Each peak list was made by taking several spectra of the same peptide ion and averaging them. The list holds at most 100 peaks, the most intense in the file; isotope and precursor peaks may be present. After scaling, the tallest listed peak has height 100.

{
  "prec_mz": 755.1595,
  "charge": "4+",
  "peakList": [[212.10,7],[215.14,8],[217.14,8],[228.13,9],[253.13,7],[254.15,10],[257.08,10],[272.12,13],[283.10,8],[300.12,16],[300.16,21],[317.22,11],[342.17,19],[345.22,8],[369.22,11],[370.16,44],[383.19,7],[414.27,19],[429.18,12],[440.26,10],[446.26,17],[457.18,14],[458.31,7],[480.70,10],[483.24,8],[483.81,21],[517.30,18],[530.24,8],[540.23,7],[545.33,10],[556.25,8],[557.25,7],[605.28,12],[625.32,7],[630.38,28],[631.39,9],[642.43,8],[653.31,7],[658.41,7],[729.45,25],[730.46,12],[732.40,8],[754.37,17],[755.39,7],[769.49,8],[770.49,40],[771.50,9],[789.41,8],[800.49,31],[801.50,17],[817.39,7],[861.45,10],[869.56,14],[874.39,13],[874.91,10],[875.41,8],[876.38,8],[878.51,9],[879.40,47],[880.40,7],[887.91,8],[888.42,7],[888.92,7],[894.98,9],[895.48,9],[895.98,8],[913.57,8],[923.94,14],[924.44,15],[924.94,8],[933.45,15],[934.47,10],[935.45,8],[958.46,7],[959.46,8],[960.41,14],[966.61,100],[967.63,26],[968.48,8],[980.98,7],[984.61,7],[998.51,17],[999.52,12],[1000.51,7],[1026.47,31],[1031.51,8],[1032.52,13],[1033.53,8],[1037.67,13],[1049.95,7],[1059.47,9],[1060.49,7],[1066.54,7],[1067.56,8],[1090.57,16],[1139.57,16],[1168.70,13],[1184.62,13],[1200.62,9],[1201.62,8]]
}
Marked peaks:
y3 +GLR 345.22
y4 +L 458.31
y6 +AL 642.43
y8 +GA 770.49
y9 +V 869.56
y10 +P 966.61
y10++ 483.81
y12 +MA 1168.70
b2 +TL 215.14
VGA internal 228.13
PVG internal 254.15
y8 iso1 771.50
y10 iso1 967.63
ID: TLVYPAKMTDSNTQLSVMAPVGAALLGLR, probability 90%
Mods: none
Calculated mass: 3016.6089 Da
Intensity explained: 21%
Backbone bonds with an ion: 8 of 28
Protein match: Regulator of nucleoside diphosphate kinase (rnk, P0AFW4)
Species: Escherichia coli

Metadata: The biological material was derived from Escherichia coli. The spectra were recorded with HCD fragmentation.